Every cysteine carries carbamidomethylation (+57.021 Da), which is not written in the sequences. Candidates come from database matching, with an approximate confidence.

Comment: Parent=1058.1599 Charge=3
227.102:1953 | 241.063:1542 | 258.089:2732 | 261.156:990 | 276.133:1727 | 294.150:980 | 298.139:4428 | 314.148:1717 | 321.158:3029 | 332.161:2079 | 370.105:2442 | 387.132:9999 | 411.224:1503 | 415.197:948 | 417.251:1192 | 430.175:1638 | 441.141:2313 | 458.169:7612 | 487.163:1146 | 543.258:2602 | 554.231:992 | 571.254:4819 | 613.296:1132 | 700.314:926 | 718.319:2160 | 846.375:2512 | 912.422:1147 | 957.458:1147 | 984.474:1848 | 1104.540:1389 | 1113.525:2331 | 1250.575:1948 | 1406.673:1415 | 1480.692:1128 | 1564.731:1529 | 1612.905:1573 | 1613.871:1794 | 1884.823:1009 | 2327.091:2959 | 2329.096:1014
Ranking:
- CPEALFQPS(+27.99)FLGMESAGVHETTFNSIM(+15.99)K [very low, 25%]
- CPEALFQPSFLGMES(+27.99)AGVHETTFNSIM(+15.99)K [very low, 10%]
Localization is not certain.
Neutral mass: 3171.458 Da
Annotated peaks, taking the likeliest candidate: b3 = 387.13, b4 = 458.17, b5 = 571.25, internal PEA = 298.14, y21 = 2327.09, b2 = 258.09, a5 = 543.26, b7 = 846.38, b6 = 718.32, internal PE = 227.10, y18²⁺ = 984.47, internal FQ = 276.13, a4 = 430.18, internal PEAL = 411.22, y8 = 957.46, y2 = 294.15, b6-H2O = 700.31

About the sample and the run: The origin of the sample is Schistosoma mansoni. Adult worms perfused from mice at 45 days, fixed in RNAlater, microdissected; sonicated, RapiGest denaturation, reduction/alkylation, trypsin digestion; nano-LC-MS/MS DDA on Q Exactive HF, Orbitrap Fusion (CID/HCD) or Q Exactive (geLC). Recorded for this sample: material: male posterior third (back end); time: adult, 45 days after mouse infection; sex: male. Digestion enzyme: trypsin.